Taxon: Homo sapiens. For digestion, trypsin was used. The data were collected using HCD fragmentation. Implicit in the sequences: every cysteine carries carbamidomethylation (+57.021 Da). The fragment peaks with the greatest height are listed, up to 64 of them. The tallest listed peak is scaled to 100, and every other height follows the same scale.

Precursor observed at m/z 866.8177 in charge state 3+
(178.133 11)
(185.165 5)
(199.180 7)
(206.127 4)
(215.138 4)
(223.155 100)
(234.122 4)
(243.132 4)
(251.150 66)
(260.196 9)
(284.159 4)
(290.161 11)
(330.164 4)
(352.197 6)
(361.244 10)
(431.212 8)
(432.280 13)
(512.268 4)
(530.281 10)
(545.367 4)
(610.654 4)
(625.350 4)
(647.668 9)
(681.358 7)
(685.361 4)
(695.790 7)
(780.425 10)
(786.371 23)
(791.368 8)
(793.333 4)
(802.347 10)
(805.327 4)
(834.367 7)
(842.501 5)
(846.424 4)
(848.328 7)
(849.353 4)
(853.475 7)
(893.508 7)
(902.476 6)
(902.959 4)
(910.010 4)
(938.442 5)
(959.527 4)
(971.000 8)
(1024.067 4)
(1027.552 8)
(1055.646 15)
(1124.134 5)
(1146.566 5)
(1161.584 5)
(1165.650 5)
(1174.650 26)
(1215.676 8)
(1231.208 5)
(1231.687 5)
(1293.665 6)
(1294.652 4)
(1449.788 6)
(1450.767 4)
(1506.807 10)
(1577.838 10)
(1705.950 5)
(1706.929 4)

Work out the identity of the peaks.
y2	260.196
y3	361.244
y4	432.280
y5	545.367
y10	1055.646
y11	1215.676
y13	1449.788
y14	1506.807
y15	1577.838
y16	1705.950
y16++	853.475
y17++	910.010
y19++	1024.067
y21++	1124.134
y22++	1174.650
y23++	1231.208
b2	251.150
b3	352.197
b6	681.358
b7	780.425
b8	893.508
b18++	971.000
b19++	1027.552
y22-H2O++	1165.650
a2	223.155
int(IT)	215.138
int(LE)	243.132
int(SLE)	330.164
int(TSLE)	431.212

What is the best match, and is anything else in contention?
HITSLEVIKAGPHCPTAQLIATLK, secure

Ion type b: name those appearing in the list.
b2, b3, b6, b7, b8, b18 and b19.